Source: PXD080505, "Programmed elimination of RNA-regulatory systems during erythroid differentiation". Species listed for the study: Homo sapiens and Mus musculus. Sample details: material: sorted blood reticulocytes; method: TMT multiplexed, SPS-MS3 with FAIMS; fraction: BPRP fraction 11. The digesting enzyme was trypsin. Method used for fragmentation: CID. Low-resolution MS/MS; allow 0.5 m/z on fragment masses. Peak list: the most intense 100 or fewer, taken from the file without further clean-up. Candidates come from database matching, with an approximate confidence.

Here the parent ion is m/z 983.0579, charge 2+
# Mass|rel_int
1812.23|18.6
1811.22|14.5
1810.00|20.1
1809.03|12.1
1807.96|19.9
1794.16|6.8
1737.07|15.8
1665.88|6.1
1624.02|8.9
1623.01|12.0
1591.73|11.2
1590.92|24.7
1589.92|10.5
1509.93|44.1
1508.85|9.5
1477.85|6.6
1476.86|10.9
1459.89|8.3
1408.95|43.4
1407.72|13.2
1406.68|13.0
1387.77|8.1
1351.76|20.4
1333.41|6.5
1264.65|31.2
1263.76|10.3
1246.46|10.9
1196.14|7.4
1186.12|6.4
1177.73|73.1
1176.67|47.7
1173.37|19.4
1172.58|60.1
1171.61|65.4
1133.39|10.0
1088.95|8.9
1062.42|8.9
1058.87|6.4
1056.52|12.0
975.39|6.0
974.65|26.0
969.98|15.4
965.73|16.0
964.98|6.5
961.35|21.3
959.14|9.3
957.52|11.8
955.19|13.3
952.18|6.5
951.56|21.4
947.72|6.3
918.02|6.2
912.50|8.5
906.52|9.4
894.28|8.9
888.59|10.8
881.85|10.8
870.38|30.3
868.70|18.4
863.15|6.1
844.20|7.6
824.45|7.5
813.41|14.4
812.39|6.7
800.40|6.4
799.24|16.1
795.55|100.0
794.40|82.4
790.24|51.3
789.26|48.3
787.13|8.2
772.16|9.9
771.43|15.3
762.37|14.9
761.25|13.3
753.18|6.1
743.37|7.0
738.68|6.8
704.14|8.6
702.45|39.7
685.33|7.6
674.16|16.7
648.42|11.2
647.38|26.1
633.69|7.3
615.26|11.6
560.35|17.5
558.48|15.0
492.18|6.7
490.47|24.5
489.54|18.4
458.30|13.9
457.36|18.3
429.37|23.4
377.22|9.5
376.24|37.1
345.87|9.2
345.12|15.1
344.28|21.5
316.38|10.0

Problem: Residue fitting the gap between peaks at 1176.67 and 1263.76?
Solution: The distance between the peaks is 87.09, which fits the residue mass of serine (S), 87.03.

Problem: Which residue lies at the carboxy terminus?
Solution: Lysine, K.

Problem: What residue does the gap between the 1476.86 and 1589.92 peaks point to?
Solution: The two peaks differ by 113.06; this matches leucine or isoleucine (L/I), residue mass 113.08.

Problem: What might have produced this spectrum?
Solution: (tmt)-NITGSSPVADFSAIK(tmt)
Chance of being right: 0.99

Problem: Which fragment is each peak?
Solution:
y5	794.40
b10	1171.61
b10 isotope	1172.58
b6	789.26
y9	1176.67
b5	702.45
y1	376.24
y4	647.38
a2	429.37
b1	344.28
b2	457.36
y3	560.35
b6-H2O	771.43
y12	1407.72
b9	1056.52
a8	957.52
b4	615.26
y4 isotope	648.42
b13	1476.86
b14	1589.92
y10	1263.76
y1 isotope	377.22
y13	1508.85
b12-H2O	1387.77
b5-NH3	685.33
b13 isotope	1477.85